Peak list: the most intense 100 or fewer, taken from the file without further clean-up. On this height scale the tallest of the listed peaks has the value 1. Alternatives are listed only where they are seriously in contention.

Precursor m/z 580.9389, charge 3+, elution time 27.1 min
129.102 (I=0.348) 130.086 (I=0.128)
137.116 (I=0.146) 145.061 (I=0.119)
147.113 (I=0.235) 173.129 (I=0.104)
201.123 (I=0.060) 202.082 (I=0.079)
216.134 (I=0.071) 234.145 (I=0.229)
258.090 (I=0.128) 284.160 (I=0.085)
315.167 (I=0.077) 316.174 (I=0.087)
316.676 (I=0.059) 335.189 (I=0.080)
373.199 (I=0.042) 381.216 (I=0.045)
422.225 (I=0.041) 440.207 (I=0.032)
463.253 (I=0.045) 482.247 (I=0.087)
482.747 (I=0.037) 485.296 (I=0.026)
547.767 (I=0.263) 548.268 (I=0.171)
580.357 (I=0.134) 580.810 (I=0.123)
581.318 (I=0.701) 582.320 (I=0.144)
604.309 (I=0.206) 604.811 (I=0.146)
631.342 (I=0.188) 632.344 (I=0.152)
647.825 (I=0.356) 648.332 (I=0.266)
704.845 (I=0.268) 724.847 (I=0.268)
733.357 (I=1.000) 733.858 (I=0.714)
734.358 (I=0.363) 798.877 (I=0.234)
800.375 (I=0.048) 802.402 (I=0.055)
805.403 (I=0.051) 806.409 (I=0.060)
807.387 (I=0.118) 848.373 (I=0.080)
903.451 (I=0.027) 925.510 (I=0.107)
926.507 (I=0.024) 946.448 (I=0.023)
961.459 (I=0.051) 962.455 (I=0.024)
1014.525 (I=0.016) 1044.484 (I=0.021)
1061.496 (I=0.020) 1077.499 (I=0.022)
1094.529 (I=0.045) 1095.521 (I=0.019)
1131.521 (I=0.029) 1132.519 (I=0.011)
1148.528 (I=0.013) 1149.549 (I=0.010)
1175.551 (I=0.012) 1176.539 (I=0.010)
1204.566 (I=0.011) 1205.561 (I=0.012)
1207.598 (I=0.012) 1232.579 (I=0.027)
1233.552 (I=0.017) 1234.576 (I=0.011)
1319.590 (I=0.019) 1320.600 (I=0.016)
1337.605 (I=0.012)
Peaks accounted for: 147.113 (y1 +K) | 234.145 (y2 +S) | 335.189 (y3 +T) | 422.225 (y4 +S) | 807.387 (y8) | 482.247 (y9^2 +R) | 1094.529 (y10 +M) | 547.767 (y10^2) | 604.309 (y11^2 +I) | 647.825 (y12^2 +S) | 704.845 (y13^2 +N) | 733.357 (y14^2 +G) | 798.877 (y15^2 +M) | 145.061 (b2 +GS) | 1319.590 (b13) | 129.102 (y1-H2O) | 130.086 (y1-NH3) | 216.134 (y2-H2O) | 1077.499 (y10-NH3) | 724.847 (y14-NH3^2) | 258.090 (b3-H2O) | 173.129 (internal SI-CO) | 201.123 (internal SI) | 202.082 (internal NS) | 315.167 (internal NSI) | 482.747 (y9^2 iso1) | 548.268 (y10^2 iso1) | 604.811 (y11^2 iso1) | 648.332 (y12^2 iso1) | 733.858 (y14^2 iso1) | 734.358 (y14^2 iso2) | 1320.600 (b13 iso1)
ID: GSMGNSIMRPNSSSTSK (prob. 0.99)
Molecular formula: C67H117N23O27S2
Calculated monoisotopic mass: 1739.7931 Da
Error: +1.0 ppm
Share of listed intensity explained: 69%
Bonds covered: 12 of 16
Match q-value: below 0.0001
Precursor neutral mass: 1739.795 Da

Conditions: Sample organism: Mus musculus. Proteins were digested with trypsin. Which instrument and fragmentation? Q Exactive HF-X and HCD.